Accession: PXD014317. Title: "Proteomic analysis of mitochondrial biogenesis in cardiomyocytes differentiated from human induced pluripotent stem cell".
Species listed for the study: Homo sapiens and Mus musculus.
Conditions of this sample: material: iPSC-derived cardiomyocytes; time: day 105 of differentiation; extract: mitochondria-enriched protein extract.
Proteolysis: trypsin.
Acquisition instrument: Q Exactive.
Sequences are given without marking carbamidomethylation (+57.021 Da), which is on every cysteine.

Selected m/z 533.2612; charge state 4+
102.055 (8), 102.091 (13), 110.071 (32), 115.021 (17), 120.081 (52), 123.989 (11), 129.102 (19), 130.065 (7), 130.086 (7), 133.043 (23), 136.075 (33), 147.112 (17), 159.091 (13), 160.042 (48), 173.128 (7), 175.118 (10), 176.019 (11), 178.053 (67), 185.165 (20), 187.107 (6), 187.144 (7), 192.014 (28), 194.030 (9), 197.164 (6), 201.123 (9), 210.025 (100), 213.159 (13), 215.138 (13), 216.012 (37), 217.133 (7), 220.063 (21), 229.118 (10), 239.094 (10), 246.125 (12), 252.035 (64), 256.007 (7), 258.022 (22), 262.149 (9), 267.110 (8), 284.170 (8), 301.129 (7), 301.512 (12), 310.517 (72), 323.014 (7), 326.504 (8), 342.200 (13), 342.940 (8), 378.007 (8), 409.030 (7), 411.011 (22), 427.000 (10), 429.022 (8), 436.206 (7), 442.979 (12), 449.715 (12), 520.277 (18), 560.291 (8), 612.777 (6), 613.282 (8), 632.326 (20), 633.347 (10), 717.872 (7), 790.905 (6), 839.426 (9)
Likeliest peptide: KYDLLCLYYHEPVSSDK
Probability: 90%
Modified residues: only the fixed ones
Chemical formula: C97H144N22O30S
Precursor error: +0.8 ppm
Intensity explained: 19%
Bond coverage: 6 of 16
Protein: Calsequestrin-2 (CASQ2, O14958)
Species: Homo sapiens
Fragment matches:
102.055 → immonium E
110.071 → immonium H
129.102 → y1-H2O
130.086 → y1-NH3
133.043 → immonium C(cam)
136.075 → immonium Y
147.112 → y1
436.206 → y4
449.715 → y8 2+
520.277 → b4
612.777 → y10 2+
613.282 → y10 2+ isotope
632.326 → y6